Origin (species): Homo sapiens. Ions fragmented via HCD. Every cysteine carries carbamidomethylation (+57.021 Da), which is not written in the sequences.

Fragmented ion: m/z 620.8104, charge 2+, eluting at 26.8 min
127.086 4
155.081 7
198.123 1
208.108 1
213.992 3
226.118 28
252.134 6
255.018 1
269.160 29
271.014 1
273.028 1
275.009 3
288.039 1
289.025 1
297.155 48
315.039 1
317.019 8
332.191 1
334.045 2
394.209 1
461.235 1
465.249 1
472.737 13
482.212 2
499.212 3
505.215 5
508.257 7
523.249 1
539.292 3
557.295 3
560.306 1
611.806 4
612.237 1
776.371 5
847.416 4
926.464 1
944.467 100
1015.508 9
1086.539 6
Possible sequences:
- GPAAPASEVEGQK: confident
Modified residues: none
Formula: C52H85N15O20
Calculated monoisotopic mass: 1239.6095 Da
Precursor error: -2.6 ppm
Bond coverage: 8 of 12
Protein match: C-Jun-amino-terminal kinase-interacting protein 3 (MAPK8IP3, Q9UPT6)
Fragment assignments: {"944.47": "y9", "297.16": "b4", "269.16": "a4", "226.12": "b3", "472.74": "y9++", "1015.51": "y10", "155.08": "b2", "508.26": "y10++", "1086.54": "y11", "776.37": "y7", "611.81": "p-H2O++", "847.42": "y8", "127.09": "a2", "208.11": "b3-H2O", "394.21": "b5", "461.24": "y4", "332.19": "y3", "560.31": "y5", "198.12": "a3", "465.25": "b6", "926.46": "y9-H2O"}